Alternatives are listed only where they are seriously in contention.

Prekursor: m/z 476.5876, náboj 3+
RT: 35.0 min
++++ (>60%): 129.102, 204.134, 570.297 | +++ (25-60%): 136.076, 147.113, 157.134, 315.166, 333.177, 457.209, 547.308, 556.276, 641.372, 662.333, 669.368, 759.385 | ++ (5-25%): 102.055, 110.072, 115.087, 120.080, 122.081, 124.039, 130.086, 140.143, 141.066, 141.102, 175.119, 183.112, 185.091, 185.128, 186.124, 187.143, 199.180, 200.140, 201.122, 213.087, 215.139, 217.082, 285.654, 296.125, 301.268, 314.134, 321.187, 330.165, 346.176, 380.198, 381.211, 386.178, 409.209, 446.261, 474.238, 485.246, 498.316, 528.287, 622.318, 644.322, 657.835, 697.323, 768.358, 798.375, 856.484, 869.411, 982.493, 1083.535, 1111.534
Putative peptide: IANRDVPDTLEGK - 0.99
Modified residues: none | Calculated monoisotopic mass: 1426.7416 Da | Precursor mass error: -0.4 ppm | Share of listed intensity explained: 69% | Backbone bonds with an ion: 10 of 12 | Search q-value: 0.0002 | Observed mass: 1426.741 Da | Residues whose order the peaks leave open: N3-D5
Identified fragments: [(102.055, "immonium E"), (129.102, "y1-H2O"), (130.086, "y1-NH3"), (147.113, "y1"), (157.134, "a2"), (185.091, "int(PD-CO)"), (185.128, "b2"), (186.124, "y2-H2O"), (187.143, "int(TL-CO)"), (204.134, "y2"), (213.087, "int(PD)"), (215.139, "int(TL)"), (217.082, "int(DT)"), (285.654, "b5^2+"), (296.125, "int(PDT-H2O)"), (314.134, "int(PDT)"), (315.166, "y3-H2O"), (330.165, "int(DTL)"), (333.177, "y3"), (380.198, "y7^2+"), (386.178, "int(NRD)"), (446.261, "y4"), (485.246, "int(NRDV)"), (547.308, "y5"), (570.297, "b5"), (622.318, "y11^2+"), (641.372, "a6"), (644.322, "y6-H2O"), (657.835, "y12^2+"), (662.333, "y6"), (669.368, "b6"), (759.385, "y7"), (982.493, "b9")]

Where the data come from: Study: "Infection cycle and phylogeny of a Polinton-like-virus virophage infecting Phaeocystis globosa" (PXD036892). The study isolates and characterises a virophage (PgVV-14T) that co-infects the alga Phaeocystis globosa together with the giant virus PgV-14T. Proteomics was done on purified viral particles, a virophage-only lysate, and infected versus control cells at early, middle and late infection (4, 6 and 8 h). Sample conditions: method: Q Exactive HF. For digestion, trypsin was used. These are HCD spectra.